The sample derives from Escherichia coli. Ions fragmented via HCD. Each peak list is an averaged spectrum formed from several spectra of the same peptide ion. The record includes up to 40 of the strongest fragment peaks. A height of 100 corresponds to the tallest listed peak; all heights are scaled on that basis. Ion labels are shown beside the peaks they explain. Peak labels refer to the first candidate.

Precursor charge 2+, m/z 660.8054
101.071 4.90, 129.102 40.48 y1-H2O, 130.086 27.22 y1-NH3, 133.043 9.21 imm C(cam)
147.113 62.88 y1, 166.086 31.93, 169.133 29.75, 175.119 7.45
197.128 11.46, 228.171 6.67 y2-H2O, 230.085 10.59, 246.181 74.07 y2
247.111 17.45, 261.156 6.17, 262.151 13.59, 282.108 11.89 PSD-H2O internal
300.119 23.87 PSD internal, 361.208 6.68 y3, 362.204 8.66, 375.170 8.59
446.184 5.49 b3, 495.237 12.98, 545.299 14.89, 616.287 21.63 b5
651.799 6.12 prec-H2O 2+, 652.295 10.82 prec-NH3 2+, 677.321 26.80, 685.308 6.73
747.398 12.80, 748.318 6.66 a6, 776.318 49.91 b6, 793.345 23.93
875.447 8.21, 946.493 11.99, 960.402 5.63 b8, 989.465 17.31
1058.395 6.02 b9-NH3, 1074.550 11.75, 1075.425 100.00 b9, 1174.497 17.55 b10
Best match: RC(+57.02)EVAC(+57.02)PSDVK
ID confidence: 99%
Not ruled out: none found
Monoisotopic mass: 1319.5962 Da | Explained intensity: 62% | Source protein: Anaerobic glycerol-3-phosphate dehydrogenase subunit C (glpC, P0A996)